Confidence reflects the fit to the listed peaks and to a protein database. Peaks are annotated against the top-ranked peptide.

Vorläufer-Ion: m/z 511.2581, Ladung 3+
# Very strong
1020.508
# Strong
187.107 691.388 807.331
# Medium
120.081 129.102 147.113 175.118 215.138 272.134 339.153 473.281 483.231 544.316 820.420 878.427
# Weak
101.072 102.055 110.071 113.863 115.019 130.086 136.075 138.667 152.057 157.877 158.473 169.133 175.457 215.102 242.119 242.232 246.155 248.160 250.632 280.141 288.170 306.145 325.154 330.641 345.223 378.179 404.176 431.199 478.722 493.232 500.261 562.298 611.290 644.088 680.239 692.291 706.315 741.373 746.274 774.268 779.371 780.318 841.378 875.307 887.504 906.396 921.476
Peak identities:
m/z 175.118: y1 +R
m/z 345.223: y3 +AV
m/z 473.281: y4 +Q
m/z 544.316: y5 +A
m/z 691.388: y6 +F
m/z 820.420: y7 +E
m/z 921.476: y8 +T
m/z 272.134: b2 +RD
m/z 483.231: b4 +PN
m/z 242.119: b4^2
m/z 611.290: b5 +Q
m/z 306.145: b5^2
m/z 841.378: b7 +TE
m/z 101.072: imm. Q
m/z 102.055: imm. E
m/z 120.081: imm. F
Putative peptide: RDPNQTEFAQAVR (0.99)
Modifications: none; Molecular formula: C64H102N22O22; Error: -0.9 ppm; Share of listed intensity explained: 35%; Backbone bonds with an ion: 9 of 12; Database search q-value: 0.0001; From protein: NADP-specific glutamate dehydrogenase (gdhA, P00370); Location: 17-29; Neutral mass: 1530.752 Da; Order taken from the database: R1-D2, P3-N4, A11-V12

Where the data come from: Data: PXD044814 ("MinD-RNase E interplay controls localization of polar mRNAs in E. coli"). The sample is from Escherichia coli. Proteins were subjected to digestion with trypsin. Acquisition was done on Q Exactive Plus. Note that fragments of known charge are reported as if singly charged.